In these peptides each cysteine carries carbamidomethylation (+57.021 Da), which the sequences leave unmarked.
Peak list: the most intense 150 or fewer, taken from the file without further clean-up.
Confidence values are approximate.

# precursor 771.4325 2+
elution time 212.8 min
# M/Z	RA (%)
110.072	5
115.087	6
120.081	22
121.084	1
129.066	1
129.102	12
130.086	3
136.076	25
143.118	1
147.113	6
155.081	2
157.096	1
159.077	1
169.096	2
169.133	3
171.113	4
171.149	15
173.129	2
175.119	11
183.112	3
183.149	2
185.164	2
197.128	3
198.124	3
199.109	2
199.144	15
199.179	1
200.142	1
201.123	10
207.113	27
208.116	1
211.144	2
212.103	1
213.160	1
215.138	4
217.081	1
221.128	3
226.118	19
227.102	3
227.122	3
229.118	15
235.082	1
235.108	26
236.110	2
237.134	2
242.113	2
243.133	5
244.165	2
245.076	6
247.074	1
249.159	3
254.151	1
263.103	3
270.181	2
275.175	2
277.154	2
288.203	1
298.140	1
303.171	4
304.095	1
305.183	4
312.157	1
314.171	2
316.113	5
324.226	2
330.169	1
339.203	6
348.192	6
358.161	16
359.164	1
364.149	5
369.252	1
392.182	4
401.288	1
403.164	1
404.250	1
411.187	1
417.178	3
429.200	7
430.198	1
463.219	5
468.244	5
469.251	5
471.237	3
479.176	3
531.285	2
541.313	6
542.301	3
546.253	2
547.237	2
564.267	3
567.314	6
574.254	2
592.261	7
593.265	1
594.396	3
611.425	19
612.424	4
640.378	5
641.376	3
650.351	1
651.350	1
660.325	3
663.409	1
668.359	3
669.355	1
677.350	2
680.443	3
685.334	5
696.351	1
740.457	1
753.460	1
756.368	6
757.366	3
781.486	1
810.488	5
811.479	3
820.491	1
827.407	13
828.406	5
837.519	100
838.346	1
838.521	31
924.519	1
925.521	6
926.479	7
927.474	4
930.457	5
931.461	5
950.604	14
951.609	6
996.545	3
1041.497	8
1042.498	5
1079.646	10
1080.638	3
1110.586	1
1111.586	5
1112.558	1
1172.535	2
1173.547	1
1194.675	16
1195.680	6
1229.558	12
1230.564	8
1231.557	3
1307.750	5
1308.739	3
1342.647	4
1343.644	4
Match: AYLDELPEPLLLR [confident]
Calculated monoisotopic mass: 1540.8501 Da
Precursor error: +0.2 ppm
Intensity explained: 51%
Bonds covered: 9 of 12
Species: Homo sapiens
Neutral mass: 1540.850 Da
Order taken from the database: A1-Y2, P7-E8, P9-L10
Matched peaks:
y1 +R: 175.119
y2 +L: 288.203
y3 +L: 401.288
y5 +PL: 611.425
y7 +PE: 837.519
y8 +L: 950.604
y9 +E: 1079.646
y10 +D: 1194.675
y11 +L: 1307.750
b2 +AY: 235.108
b3 +L: 348.192
b4 +D: 463.219
b5 +E: 592.261
y5-NH3: 594.396
y7-NH3: 820.491
b5-H2O: 574.254
a2: 207.113
a5: 564.267
internal LP-CO: 183.149
internal PE-CO: 199.109
internal LD-CO: 201.123
internal LP: 211.144
internal EL-CO: 215.138
internal DE-CO: 217.081
internal PE: 227.102
internal LD: 229.118
internal EL: 243.133
internal DE: 245.076
internal YL-CO: 249.159
internal YL: 277.154
internal PLL: 324.226
internal LDE: 358.161
internal YLD: 392.182
internal PEPLLL: 663.409
immonium Y: 136.076
a2 iso1: 208.116
b2 iso1: 236.110
internal LDE iso1: 359.164
b5 iso1: 593.265
y5 iso1: 612.424
y7 iso1: 838.521
y8 iso1: 951.609
y10 iso1: 1195.680

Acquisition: Origin (species): Homo sapiens. Recorded for this sample: material: cell line; strain: OVSAHO. The data were collected using HCD fragmentation.